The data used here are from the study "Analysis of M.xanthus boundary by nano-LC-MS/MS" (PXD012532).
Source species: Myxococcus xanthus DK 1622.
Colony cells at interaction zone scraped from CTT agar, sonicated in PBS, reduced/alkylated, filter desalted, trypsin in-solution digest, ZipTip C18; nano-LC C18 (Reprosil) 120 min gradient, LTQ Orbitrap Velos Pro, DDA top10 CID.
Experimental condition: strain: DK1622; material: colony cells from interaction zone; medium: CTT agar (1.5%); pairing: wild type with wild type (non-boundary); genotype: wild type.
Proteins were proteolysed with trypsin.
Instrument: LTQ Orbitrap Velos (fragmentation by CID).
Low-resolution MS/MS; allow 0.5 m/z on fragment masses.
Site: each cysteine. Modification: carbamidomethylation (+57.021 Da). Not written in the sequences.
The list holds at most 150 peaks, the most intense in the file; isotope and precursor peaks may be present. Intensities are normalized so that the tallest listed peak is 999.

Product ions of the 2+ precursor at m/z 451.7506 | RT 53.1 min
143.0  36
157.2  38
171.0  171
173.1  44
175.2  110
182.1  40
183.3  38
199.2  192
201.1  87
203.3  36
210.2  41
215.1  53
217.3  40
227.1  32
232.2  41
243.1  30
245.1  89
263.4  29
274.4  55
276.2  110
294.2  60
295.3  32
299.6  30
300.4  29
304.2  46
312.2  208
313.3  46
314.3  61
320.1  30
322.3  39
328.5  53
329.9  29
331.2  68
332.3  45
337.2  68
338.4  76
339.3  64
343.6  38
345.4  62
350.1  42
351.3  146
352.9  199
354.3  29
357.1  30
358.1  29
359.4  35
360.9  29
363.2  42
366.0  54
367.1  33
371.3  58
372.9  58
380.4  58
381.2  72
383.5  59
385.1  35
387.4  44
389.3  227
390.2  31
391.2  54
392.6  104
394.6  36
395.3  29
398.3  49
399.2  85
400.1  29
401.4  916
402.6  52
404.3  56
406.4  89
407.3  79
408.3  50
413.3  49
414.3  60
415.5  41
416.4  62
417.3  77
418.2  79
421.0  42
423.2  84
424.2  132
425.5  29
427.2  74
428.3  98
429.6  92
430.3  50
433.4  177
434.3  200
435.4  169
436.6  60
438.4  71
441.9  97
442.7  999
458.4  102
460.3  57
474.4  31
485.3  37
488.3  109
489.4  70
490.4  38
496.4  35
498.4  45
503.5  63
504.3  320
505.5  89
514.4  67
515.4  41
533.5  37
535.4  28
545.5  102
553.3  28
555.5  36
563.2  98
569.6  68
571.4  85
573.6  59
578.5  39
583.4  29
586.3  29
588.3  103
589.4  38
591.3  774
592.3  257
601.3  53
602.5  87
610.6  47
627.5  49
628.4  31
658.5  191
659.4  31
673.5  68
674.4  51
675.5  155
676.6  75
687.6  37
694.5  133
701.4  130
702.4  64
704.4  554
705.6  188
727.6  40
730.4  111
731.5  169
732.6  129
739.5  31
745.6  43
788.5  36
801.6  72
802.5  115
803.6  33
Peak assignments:
| m/z | ion |
|---|---|
| 442.7 | parent-H2O²⁺ |
| 401.4 | y7²⁺ |
| 591.3 | y5 |
| 704.4 | y6 |
| 504.3 | y4 |
| 592.3 | y5 M+1 |
| 389.3 | y3 |
| 312.2 | b3 |
| 352.9 | y6²⁺ |
| 199.2 | b2 |
| 705.6 | y6 M+1 |
| 276.2 | y2 |
| 175.2 | y1 |
| 399.2 | b4 |
| 381.2 | b4-H2O |
| 294.2 | b3-H2O |
| 390.2 | y3 M+1 |
| 400.1 | b4 M+1 |
Candidate sequences:
#1 TPLSDITR	99%
Molecular formula: C38H67N11O14
Calculated monoisotopic mass: 901.4869 Da
Precursor error: -0.3 ppm
Matched intensity: 39%
Cleavages seen: 7 of 7
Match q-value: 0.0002
Source protein: Alginate export domain-containing protein (MXAN_0219, Q1DFS2)
Position in protein: 255-262
Taxon: Myxococcus xanthus